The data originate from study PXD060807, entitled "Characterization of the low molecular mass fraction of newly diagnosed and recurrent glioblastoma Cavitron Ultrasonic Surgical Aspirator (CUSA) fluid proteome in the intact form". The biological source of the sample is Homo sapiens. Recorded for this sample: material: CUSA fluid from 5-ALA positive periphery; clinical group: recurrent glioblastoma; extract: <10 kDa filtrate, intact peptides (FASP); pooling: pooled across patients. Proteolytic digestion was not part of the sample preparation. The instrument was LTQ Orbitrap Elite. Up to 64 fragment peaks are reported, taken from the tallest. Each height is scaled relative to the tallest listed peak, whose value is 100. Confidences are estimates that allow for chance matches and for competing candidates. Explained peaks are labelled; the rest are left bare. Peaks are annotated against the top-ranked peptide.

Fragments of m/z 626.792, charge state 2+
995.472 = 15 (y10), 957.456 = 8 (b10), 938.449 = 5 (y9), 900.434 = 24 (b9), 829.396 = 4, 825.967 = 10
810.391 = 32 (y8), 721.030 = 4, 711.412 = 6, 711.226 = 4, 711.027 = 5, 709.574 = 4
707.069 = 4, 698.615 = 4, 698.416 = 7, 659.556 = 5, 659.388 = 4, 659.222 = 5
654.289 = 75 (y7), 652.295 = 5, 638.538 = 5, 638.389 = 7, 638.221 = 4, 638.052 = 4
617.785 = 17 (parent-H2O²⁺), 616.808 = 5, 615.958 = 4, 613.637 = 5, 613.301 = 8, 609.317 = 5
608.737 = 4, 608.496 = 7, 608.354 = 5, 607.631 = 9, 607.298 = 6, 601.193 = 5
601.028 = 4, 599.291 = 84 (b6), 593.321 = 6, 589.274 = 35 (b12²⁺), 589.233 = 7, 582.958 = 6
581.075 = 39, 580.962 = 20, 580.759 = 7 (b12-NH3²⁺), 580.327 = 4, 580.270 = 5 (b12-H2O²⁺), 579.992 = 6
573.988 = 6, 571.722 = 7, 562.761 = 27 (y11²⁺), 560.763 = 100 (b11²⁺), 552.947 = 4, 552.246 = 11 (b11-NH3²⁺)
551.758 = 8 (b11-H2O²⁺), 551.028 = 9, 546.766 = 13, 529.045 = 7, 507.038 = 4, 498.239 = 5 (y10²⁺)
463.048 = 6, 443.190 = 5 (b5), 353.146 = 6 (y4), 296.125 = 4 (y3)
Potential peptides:
* GAEGQRPGFGYGG | 99%
Intensity explained: 61% | Cleavages seen: 9 of 12 | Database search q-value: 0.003 | Protein match: Myelin basic protein (MBP, P02686) | Taxon: Homo sapiens | Measured neutral mass: 1251.569 Da | Order not shown by the fragments: G1-A2, P7-F9